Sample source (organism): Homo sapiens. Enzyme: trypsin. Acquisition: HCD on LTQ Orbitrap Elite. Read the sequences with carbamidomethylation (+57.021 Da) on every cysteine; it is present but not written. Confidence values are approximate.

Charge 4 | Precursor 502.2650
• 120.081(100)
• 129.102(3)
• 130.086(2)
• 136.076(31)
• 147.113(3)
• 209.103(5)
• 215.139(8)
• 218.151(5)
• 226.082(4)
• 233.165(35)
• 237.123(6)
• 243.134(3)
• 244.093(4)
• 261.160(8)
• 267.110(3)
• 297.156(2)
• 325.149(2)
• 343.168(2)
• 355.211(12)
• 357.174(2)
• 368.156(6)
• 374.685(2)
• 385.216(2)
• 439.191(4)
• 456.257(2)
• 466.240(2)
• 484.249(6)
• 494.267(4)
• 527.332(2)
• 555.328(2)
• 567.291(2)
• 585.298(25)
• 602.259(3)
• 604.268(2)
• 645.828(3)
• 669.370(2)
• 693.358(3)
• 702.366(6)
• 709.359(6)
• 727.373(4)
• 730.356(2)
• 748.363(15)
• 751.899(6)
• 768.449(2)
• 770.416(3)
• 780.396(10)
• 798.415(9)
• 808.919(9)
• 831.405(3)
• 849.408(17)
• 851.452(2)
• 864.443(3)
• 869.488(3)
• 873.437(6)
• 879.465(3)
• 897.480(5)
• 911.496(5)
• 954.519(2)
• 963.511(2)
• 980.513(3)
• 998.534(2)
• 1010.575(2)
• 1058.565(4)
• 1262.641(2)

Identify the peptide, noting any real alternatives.
FLENVIRDAVTYTEHAK 99%

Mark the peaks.
120.081 F immonium; 129.102 y1-H2O; 130.086 y1-NH3; 136.076 Y immonium; 147.113 y1; 209.103 internal-HA; 215.139 internal-LE-CO; 218.151 y2; 226.082 internal-EN-H2O; 233.165 a2; 243.134 internal-LE; 244.093 internal-EN; 261.160 b2; 267.110 internal-EH; 355.211 y3; 357.174 internal-LEN; 368.156 internal-TEH; 374.685 y6++; 385.216 internal-IRD; 439.191 internal-TEHA; 456.257 internal-IRDA; 466.240 y4-H2O; 484.249 y4; 494.267 b8++; 567.291 y5-H2O; 585.298 y5; 645.828 y11++; 693.358 y12-H2O++; 702.366 y12++; 730.356 y6-H2O; 748.363 y6; 751.899 y13++; 808.919 y14++; 831.405 y7-H2O; 849.408 y7; 864.443 y15-H2O++; 873.437 y15++; 1058.565 b9